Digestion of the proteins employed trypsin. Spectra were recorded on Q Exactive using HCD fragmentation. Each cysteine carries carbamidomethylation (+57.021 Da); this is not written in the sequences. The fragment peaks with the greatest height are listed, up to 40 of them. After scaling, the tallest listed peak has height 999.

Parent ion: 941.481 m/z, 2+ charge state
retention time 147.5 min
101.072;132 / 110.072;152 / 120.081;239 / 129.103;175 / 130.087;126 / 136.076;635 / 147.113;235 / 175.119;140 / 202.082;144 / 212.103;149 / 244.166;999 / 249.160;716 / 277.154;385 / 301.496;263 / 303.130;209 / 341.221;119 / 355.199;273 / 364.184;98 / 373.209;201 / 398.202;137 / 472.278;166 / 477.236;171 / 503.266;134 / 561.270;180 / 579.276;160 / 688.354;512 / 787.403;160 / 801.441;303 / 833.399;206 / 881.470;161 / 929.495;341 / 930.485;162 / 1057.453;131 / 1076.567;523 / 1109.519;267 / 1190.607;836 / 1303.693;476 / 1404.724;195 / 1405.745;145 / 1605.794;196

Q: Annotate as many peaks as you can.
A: 147.113 (y1+); 244.166 (y2+); 373.209 (y3+); 472.278 (y4+); 688.354 (y6+); 801.441 (y7+); 929.495 (y8+); 1076.567 (y9+); 1190.607 (y10+); 1303.693 (y11+); 1404.724 (y12+); 1605.794 (y14+); 277.154 (b2+); 364.184 (b3+); 579.276 (b5+); 129.103 (y1-H2O+); 130.087 (y1-NH3+); 355.199 (y3-H2O+); 561.270 (b5-H2O+); 249.160 (a2+); 202.082 (internal SN); 303.130 (internal SNT); 101.072 (imm Q); 120.081 (imm F); 136.076 (imm Y)

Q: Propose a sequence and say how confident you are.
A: LYSNTLNFQISEVEPK
Assignment confidence: 99%
Competing matches: nothing close

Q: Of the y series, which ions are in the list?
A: y1, y2, y3, y4, y6, y7, y8, y9, y10, y11, y12 and y14.